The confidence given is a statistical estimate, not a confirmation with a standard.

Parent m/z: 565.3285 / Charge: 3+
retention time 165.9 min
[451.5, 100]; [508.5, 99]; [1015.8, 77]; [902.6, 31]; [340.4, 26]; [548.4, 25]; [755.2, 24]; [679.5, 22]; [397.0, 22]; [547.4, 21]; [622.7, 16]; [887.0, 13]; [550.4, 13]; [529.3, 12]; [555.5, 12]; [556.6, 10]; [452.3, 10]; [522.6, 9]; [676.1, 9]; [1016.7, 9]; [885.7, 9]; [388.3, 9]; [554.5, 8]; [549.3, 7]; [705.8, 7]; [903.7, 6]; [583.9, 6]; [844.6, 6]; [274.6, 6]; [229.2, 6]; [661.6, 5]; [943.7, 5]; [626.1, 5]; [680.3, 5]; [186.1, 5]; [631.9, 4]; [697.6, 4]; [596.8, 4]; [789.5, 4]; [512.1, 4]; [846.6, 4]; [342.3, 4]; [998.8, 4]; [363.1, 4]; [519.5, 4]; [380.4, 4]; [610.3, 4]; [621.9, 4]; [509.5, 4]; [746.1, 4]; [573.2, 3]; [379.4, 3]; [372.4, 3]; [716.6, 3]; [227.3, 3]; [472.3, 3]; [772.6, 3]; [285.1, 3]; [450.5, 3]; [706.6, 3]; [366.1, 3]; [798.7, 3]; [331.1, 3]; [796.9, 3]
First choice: NAVDEFLLLLDK[TMTpro] (0.99)
Chemical formula: C72[13C]7H129N15[15N]2O23
Monoisotopic mass: 1692.9623 Da
Share of listed intensity explained: 65%
Cleavages seen: 6 of 11
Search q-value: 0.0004
From protein: Mucosa-associated lymphoid tissue lymphoma translocation protein 1 (MALT1, Q9UDY8)
Protein positions: 393-404
Species: Homo sapiens
Annotated peaks:
[451.5, 100] <y1>; [508.5, 99] <b9++>; [1015.8, 77] <b9>; [902.6, 31] <b8>; [340.4, 26] <y3++>; [548.4, 25] <y2-H2O>; [755.2, 24] <y10++>; [679.5, 22] <y3>; [397.0, 22] <y4++>; [547.4, 21] <none>; [622.7, 16] <b11++>; [887.0, 13] <none>; [550.4, 13] <none>; [529.3, 12] <b5>; [555.5, 12] <none>; [556.6, 10] <none>; [452.3, 10] <y1 isotope>; [522.6, 9] <none>; [676.1, 9] <none>; [1016.7, 9] <b9 isotope>; [885.7, 9] <none>; [388.3, 9] <none>; [554.5, 8] <none>; [549.3, 7] <y2-H2O isotope>; [705.8, 7] <none>; [903.7, 6] <b8 isotope>; [583.9, 6] <none>; [844.6, 6] <none>; [274.6, 6] <none>; [229.2, 6] <none>; [661.6, 5] <y3-H2O>; [943.7, 5] <none>; [626.1, 5] <none>; [680.3, 5] <none>; [186.1, 5] <none>; [631.9, 4] <none>; [697.6, 4] <none>; [596.8, 4] <none>; [789.5, 4] <b7>; [512.1, 4] <none>; [846.6, 4] <none>; [342.3, 4] <none>; [998.8, 4] <none>; [363.1, 4] <none>; [519.5, 4] <none>; [380.4, 4] <none>; [610.3, 4] <none>; [621.9, 4] <none>; [509.5, 4] <none>; [746.1, 4] <none>; [573.2, 3] <none>; [379.4, 3] <none>; [372.4, 3] <none>; [716.6, 3] <none>; [227.3, 3] <none>; [472.3, 3] <none>; [772.6, 3] <none>; [285.1, 3] <none>; [450.5, 3] <none>; [706.6, 3] <none>; [366.1, 3] <none>; [798.7, 3] <none>; [331.1, 3] <none>; [796.9, 3] <none>

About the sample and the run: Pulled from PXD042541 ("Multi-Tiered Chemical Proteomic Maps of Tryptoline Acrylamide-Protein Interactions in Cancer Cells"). The sample analysed here came from Homo sapiens. Sample details: strain: Ramos; material: cells. Peptides were generated by digestion with trypsin. The fragments were produced by CID. Fragment masses are of low resolution, good to about 0.5 m/z.